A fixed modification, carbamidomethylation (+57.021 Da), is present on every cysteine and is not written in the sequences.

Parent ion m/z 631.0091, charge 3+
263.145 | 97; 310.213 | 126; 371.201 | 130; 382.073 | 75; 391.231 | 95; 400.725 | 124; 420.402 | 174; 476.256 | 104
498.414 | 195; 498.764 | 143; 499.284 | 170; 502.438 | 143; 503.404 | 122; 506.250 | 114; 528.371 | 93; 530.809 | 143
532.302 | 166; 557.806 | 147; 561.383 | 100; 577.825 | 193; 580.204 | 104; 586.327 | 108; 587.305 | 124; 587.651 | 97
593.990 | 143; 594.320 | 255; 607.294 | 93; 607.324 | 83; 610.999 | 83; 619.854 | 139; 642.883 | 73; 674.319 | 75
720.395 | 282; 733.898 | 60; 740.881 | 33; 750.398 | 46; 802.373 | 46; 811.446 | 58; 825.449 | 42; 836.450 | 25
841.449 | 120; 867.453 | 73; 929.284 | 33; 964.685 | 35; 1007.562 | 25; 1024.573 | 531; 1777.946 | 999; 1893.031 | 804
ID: LPVDKEQLTFITSTGNK - 0.90
Modified residues: none
Calculated mass: 1890.0098 Da
Precursor error: -2.3 ppm
Cleavages seen: 7 of 16
Protein match: DUF192 domain-containing protein (BruAb1_1267, Q57CM9)
Residues: 27-43
Residues the ladder does not order: P2-V3, K5-T9, S13-K17
Explained peaks:
| m/z | ion |
|---|---|
| 506.25 | y5+ |
| 607.29 | y6+ +T |
| 720.40 | y7+ +I |
| 867.45 | y8+ +F |
| 733.90 | y13++ |
| 1777.95 | y16+ +PVD |
| 310.21 | b3+ +LPV |
| 1024.57 | b9+ |
| 586.33 | b10++ +F |
| 532.30 | y10-H2O++ |

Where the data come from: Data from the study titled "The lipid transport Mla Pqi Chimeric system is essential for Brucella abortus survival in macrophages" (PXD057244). Sample organism: Brucella abortus. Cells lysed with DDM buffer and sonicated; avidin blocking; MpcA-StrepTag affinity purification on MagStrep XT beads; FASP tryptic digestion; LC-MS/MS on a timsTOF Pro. Sample conditions: material: cell lysate; extract: Strep-tag affinity pull-down of MpcA (MagStrep XT beads). The peptides come from proteins digested with trypsin. Measured on timsTOF Pro.